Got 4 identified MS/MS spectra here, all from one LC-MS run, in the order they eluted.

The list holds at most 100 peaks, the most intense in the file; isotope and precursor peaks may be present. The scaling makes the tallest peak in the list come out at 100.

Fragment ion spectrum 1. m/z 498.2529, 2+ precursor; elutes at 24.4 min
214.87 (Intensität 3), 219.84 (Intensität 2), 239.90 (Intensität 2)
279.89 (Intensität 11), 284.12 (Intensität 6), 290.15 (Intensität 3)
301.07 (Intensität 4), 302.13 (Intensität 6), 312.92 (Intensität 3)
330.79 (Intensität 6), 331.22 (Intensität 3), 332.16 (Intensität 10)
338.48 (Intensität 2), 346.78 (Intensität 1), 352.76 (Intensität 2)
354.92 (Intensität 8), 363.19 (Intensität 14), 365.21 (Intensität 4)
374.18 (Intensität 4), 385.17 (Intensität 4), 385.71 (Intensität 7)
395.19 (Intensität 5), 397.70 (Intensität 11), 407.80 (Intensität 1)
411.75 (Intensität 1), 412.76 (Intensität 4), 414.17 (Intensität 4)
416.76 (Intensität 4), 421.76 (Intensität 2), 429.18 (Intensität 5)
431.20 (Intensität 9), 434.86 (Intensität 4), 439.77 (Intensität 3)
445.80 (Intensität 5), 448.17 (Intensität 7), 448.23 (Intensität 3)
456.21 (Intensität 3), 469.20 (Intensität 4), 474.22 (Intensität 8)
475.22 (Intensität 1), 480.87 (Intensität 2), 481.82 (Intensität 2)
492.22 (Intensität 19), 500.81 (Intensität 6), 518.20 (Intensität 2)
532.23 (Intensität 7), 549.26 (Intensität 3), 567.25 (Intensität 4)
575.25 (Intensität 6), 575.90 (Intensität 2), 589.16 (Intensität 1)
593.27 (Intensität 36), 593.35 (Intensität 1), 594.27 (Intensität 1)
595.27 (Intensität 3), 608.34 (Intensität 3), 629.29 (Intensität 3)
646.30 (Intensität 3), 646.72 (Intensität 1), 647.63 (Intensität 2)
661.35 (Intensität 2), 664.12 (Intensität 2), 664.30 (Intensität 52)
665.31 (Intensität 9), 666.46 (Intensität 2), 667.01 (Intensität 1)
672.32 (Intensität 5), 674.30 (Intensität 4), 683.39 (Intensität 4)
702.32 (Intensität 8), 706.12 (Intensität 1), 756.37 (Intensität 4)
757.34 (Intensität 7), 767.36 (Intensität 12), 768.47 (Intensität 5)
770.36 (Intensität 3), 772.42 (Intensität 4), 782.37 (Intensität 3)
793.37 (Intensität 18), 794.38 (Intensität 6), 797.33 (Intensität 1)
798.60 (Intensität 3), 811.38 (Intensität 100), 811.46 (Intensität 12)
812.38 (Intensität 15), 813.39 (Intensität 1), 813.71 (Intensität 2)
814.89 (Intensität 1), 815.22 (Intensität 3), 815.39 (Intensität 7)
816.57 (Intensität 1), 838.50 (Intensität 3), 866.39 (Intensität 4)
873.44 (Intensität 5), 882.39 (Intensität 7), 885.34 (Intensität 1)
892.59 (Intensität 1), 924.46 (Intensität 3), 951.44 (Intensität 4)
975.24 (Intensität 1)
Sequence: AIFATETDK
Probability correct: 99%
Ions assigned: int. ATE at 302.13, y3 at 363.19, y4-H2O at 474.22, y4 at 492.22, y5-H2O at 575.25, y5 at 593.27, y6-H2O at 646.30, y6 at 664.30, y6+i at 665.31, y7-H2O at 793.37, y7-H2O+i at 794.38, y7 at 811.38, y7+i at 812.38, y7+2i at 813.39, y8 at 924.46

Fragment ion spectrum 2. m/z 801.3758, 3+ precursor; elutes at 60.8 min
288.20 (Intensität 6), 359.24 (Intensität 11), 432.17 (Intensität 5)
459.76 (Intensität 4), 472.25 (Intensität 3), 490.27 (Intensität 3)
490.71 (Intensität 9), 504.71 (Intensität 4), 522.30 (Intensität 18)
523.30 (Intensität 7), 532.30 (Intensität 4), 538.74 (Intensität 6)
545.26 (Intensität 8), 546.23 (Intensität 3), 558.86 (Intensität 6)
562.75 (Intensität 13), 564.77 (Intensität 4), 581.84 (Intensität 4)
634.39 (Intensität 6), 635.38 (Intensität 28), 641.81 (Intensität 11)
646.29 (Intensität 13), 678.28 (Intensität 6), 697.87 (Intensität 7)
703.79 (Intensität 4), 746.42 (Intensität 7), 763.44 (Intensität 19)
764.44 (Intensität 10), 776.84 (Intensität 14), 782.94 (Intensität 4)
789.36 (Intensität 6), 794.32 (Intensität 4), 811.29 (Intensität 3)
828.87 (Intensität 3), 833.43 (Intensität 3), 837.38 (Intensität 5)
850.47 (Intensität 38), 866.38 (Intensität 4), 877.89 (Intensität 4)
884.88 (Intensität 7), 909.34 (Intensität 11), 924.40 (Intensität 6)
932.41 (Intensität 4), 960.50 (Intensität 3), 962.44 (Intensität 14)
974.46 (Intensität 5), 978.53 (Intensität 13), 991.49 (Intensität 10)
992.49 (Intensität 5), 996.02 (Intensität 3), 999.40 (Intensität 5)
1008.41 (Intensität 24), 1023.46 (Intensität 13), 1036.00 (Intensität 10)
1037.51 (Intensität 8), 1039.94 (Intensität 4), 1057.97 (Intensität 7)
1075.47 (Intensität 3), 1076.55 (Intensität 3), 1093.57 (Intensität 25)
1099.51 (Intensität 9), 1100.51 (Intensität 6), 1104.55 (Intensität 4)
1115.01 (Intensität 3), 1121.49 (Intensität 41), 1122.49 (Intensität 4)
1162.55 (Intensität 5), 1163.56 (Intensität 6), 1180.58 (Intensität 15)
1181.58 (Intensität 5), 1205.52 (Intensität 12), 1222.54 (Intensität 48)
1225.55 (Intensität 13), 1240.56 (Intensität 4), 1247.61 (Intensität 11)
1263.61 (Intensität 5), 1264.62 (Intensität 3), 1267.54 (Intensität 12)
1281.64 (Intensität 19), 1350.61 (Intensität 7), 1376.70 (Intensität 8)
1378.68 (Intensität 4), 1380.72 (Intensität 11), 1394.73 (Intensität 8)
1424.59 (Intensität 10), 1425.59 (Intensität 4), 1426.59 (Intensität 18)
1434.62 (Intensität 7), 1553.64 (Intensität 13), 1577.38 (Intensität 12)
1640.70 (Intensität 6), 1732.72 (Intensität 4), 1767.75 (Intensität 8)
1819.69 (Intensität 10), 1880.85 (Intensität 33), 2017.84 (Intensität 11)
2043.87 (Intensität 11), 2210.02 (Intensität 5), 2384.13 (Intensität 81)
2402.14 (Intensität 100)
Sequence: GFESGRC(+57.02)DVLTSDQSQLYALR
Probability correct: 99%
Ions assigned: y2 at 288.20, y3 at 359.24, int. TSDQ at 432.17, b9^2 at 504.71, y4 at 522.30, y4+i at 523.30, y5 at 635.38, b12-H2O^2 at 646.29, y12^2 at 697.87, b13-H2O^2 at 703.79, y6-NH3 at 746.42, y6 at 763.44, y6+i at 764.44, b14^2 at 776.84, b7 at 794.32, y7 at 850.47, b8 at 909.34, b17-NH3^2 at 932.41, y8 at 978.53, y17^2 at 991.49, b9 at 1008.41, b19^2 at 1057.97, y9 at 1093.57, y19^2 at 1099.51, b10 at 1121.49, b10+i at 1122.49, y10-NH3 at 1163.56, y10 at 1180.58, y10+i at 1181.58, b11-NH3 at 1205.52, b11 at 1222.54, y11-H2O at 1263.61, y11 at 1281.64, y12-H2O at 1376.70, y12 at 1394.73, b13 at 1424.59, b13+i at 1425.59, b16 at 1767.75, b17 at 1880.85, b18 at 2043.87, b20-H2O at 2210.02, precursor at 2402.14

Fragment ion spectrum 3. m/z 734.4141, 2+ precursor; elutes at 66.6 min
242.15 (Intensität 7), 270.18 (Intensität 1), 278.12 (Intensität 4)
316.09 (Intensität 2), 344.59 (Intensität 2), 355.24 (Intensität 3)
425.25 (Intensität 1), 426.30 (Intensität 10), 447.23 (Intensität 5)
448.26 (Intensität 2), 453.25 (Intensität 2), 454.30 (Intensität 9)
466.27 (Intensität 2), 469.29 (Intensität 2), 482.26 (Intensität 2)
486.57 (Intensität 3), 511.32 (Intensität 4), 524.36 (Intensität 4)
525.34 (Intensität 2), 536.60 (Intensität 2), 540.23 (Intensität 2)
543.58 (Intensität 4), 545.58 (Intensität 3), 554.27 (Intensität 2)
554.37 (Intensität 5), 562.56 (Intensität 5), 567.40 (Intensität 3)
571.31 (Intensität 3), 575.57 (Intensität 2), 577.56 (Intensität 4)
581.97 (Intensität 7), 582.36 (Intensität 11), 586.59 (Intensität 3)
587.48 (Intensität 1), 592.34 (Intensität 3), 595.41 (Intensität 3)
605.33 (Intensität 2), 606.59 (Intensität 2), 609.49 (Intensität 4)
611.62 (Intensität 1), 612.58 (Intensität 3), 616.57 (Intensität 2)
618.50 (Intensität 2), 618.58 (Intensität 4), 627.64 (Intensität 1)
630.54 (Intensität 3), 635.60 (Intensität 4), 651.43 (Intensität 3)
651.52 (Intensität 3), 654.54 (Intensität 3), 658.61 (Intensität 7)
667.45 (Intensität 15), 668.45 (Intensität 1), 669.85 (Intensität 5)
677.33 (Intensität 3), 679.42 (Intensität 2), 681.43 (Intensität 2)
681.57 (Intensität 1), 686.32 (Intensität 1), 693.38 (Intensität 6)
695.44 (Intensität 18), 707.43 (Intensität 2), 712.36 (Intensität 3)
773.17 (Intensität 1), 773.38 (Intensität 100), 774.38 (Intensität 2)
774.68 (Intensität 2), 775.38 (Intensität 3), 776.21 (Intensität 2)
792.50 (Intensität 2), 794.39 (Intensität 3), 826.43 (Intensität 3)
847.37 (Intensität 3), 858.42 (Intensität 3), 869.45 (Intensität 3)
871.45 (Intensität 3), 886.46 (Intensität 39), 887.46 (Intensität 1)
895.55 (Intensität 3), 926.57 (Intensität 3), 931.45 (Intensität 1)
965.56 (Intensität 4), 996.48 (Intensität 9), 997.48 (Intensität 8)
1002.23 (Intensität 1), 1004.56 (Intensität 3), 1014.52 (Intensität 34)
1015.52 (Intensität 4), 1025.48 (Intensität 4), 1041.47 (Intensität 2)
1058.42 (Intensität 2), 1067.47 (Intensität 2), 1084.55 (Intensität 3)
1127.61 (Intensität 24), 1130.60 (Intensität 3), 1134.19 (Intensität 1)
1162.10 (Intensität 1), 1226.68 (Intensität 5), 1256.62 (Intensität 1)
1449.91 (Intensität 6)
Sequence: AGLVLQLPTEAEAR
Probability correct: 90%
Ions assigned: b3 at 242.15, int. LQL at 355.24, b5 at 454.30, a6 at 554.37, b6 at 582.36, y11-NH3^2 at 605.33, b7 at 695.44, y7 at 773.38, y7+i at 774.38, b8 at 792.50, y8-NH3 at 869.45, y8 at 886.46, y8+i at 887.46, b10-H2O at 1004.56, y9 at 1014.52, y9+i at 1015.52, y10 at 1127.61, y11 at 1226.68

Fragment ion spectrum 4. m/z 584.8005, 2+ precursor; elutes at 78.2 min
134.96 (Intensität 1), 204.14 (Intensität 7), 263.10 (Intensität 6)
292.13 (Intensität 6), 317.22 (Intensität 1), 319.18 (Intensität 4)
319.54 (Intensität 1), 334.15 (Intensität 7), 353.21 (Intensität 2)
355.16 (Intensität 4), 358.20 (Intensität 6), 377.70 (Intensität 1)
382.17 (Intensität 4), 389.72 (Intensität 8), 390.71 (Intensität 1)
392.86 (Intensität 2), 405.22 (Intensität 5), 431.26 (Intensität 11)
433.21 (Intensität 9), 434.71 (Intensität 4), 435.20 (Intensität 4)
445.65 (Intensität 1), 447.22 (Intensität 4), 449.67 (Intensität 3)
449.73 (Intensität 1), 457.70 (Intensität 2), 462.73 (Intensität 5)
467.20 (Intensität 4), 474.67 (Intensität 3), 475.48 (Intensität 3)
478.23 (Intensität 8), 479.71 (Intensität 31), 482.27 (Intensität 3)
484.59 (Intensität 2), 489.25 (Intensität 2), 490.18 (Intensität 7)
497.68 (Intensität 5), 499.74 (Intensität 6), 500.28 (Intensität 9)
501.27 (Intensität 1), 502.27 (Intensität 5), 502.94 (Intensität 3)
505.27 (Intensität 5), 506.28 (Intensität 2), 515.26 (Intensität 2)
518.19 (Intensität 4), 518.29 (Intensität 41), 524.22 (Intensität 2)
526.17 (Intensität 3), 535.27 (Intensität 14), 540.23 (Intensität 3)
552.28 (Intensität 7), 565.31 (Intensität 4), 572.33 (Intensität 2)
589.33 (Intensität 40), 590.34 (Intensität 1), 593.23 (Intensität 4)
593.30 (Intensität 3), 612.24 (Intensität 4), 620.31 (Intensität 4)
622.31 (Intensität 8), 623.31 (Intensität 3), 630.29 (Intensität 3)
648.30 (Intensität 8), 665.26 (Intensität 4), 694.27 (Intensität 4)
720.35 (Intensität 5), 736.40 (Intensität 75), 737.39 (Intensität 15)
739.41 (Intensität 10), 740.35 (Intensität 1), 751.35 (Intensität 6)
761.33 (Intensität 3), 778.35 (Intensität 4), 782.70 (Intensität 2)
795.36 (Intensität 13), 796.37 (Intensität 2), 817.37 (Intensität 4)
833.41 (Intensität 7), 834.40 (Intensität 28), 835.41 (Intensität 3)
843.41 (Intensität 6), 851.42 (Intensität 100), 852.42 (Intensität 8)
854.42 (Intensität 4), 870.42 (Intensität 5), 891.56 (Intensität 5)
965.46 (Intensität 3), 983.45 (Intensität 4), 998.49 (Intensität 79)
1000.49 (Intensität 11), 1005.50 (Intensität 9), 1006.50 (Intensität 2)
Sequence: GLFDFASNLGK
Probability correct: 99%
Ions assigned: y2 at 204.14, y3 at 317.22, y4 at 431.26, b4 at 433.21, y9^2 at 499.74, y5-H2O at 500.28, y5-NH3 at 501.27, y5 at 518.29, y6 at 589.33, b7-H2O at 720.35, y7 at 736.40, y8-H2O at 833.41, y8-NH3 at 834.40, y8-NH3+i at 835.41, y8 at 851.42, y8+i at 852.42, b9 at 965.46, y9 at 998.49

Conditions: Protease used: trypsin. Mass spectrometer used: timsTOF Pro.